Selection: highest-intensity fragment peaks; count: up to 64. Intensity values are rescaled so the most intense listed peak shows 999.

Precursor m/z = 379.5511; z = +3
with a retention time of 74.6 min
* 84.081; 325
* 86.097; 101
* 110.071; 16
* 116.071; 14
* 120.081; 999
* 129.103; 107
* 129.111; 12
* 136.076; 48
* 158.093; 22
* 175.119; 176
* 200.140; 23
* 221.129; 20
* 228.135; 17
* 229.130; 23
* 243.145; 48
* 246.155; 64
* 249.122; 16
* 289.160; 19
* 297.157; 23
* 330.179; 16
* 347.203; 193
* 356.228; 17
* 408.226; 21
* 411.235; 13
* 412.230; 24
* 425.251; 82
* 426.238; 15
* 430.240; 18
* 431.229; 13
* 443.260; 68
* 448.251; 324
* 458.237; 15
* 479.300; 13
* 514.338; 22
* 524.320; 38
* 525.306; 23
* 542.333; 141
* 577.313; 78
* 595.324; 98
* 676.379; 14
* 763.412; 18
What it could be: {"KNLSVFTTAR": 0.99}
PTMs: none | Mass error: -3.1 ppm | Share of listed intensity explained: 91% | Backbone bonds with an ion: 8 of 9 | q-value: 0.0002 | Protein's organism: Caenorhabditis elegans | Order not shown by the fragments: K1-N2
Peak labels: 84.081: Imm-K-NH3, 86.097: Imm-L/I, 120.081: Imm-F, 158.093: y1-NH3+, 175.119: y1+, 200.140: NL-CO internal, 221.129: FT-CO internal, 228.135: NL internal, 229.130: y2-NH3+, 243.145: b2+, 246.155: y2+, 249.122: FT internal, 289.160: y5-H2O++, 330.179: y3-NH3+, 347.203: y3+, 356.228: b3+, 425.251: b4-H2O+, 426.238: b4-NH3+, 430.240: y4-H2O+, 431.229: y4-NH3+, 443.260: b4+, 448.251: y4+, 514.338: a5+, 524.320: b5-H2O+, 525.306: b5-NH3+, 542.333: b5+, 577.313: y5-H2O+, 595.324: y5+, 676.379: y6-H2O+, 763.412: y7-H2O+

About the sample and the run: The sample material stems from Caenorhabditis elegans. Recorded for this sample: material: whole animals, neuronal proteins labelled by TurboID; genotype: pkc-1(nj3) loss of function; pan-neuronal TurboID; time: young adult; extract: streptavidin-enriched proteins, total peptides. Enzymatic digestion was performed using trypsin. Fragmentation by HCD; spectra measured on Q Exactive HF.